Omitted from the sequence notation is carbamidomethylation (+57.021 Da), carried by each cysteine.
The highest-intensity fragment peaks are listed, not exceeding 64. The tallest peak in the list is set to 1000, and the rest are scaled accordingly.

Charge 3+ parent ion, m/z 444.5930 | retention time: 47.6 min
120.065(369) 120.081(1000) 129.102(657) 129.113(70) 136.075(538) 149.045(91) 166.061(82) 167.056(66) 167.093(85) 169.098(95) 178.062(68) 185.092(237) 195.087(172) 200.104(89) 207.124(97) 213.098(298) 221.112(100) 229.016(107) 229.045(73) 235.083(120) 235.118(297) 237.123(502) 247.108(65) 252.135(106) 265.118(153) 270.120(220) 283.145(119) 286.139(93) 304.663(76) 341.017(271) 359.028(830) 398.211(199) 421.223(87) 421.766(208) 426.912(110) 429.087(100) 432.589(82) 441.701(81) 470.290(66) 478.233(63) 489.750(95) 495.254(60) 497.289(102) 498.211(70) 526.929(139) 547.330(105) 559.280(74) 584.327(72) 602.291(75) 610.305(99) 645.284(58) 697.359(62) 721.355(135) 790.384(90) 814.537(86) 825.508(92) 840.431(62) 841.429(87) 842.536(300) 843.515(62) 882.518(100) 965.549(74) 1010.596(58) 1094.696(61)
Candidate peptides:
#1 KFSRPLLPATTT: 90%
Calculated mass: 1330.7609 Da
Share of listed intensity explained: 20%
Cleavages seen: 4 of 11
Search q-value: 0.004
Observed mass: 1330.757 Da
Order not shown by the fragments: K1-L7, A9-T10
Annotation:
120.065: y1+
221.112: y2+
421.766: b7++
470.290: b8++
825.508: b7-NH3+
497.289: b9-NH3++
547.330: b10-H2O++
120.081: immonium F
129.113: immonium R

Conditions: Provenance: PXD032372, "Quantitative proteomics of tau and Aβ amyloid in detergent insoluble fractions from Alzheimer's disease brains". This one is from Homo sapiens. The sample: material: frontal cortex; clinical group: Alzheimer's disease. The peptides result from digestion with Lys-N. Spectra were acquired by HCD fragmentation; the instrument was Orbitrap Eclipse.